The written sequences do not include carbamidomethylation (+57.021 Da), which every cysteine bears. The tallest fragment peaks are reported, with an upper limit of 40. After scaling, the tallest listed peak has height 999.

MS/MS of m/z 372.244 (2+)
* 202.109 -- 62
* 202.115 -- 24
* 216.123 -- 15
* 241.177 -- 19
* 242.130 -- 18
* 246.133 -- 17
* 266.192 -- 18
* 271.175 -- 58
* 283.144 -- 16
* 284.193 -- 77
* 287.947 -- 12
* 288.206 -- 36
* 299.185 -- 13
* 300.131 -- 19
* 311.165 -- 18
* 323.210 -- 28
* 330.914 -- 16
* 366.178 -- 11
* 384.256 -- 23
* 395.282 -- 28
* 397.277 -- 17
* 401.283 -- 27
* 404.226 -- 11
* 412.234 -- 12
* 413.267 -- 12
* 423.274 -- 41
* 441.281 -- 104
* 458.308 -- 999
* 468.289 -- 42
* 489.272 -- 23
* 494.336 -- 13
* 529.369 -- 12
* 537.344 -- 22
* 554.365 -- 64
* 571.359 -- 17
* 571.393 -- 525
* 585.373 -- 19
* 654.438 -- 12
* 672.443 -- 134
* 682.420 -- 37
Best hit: ATLLGIR
Reliability: 95%
Explained intensity: 72% | Bond coverage: 4 of 6 | Protein match: Esterase/lipase/thioesterase, active site (BruAb2_0245, Q579K2) | Protein's organism: Brucella abortus | Measured neutral mass: 742.473 Da
What each peak is: 271.175 -> y2-NH3+, 288.206 -> y2+, 441.281 -> y4-NH3+, 458.308 -> y4+, 554.365 -> y5-NH3+, 571.393 -> y5+, 654.438 -> y6-H2O+, 672.443 -> y6+

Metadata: Taxon: Brucella abortus. The sample: material: cell lysate; extract: Strep-tag affinity pull-down of MpcA (MagStrep XT beads). Digestion: trypsin. Instrument | timsTOF Pro.